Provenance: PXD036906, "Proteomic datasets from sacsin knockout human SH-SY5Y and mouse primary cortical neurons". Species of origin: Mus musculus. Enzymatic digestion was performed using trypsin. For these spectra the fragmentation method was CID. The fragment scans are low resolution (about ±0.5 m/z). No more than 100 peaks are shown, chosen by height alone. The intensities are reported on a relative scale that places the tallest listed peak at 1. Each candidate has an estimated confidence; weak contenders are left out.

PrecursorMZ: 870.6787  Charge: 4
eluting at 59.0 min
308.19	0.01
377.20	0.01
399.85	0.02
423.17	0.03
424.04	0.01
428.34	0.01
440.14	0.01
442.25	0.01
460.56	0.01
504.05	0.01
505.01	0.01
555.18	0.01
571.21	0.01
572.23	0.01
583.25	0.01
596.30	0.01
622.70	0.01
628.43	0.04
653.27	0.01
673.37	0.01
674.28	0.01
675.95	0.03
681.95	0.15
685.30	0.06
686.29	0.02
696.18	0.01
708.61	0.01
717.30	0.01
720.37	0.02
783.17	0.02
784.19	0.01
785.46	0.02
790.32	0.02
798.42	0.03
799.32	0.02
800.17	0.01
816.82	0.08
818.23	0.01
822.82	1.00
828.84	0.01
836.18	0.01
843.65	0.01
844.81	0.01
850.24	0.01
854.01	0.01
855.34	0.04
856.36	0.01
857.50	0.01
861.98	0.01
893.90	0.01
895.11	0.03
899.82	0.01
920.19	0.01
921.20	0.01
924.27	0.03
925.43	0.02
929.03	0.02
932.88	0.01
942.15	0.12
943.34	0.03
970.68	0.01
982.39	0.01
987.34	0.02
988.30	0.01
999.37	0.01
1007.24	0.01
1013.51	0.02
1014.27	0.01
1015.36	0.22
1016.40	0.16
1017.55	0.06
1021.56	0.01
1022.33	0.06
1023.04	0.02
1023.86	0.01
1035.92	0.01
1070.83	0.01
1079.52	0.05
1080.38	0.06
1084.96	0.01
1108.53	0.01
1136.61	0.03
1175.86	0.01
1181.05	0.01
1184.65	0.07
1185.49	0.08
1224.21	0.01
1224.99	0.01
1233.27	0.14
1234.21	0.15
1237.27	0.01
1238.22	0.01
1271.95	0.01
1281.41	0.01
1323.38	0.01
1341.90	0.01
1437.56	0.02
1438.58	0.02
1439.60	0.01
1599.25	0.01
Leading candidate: (tmt)-LVENIGC(cam)PPLDC(cam)PESHQIALSHSC(cam)C(cam)K(tmt) - 99%
Chemical formula: C141[13C]8H241N39[15N]2O46S4
Error: -0.4 ppm
Share of listed intensity explained: 63%
Species: Mus musculus
Measured neutral mass: 3478.686 Da
Interpreted peaks:
628.43 y14(3+)
681.95 y15(3+)
685.30 b4
686.29 b4 iso1
798.42 b5
816.82 y19-17(3+) or y19-18(3+)
822.82 y19(3+)
855.34 b6
856.36 b6 iso1
942.15 y14(2+)
1015.36 b7
1016.40 b7 iso1
1022.33 y15(2+)
1184.65 y18(2+)
1233.27 y19(2+)
1437.56 b11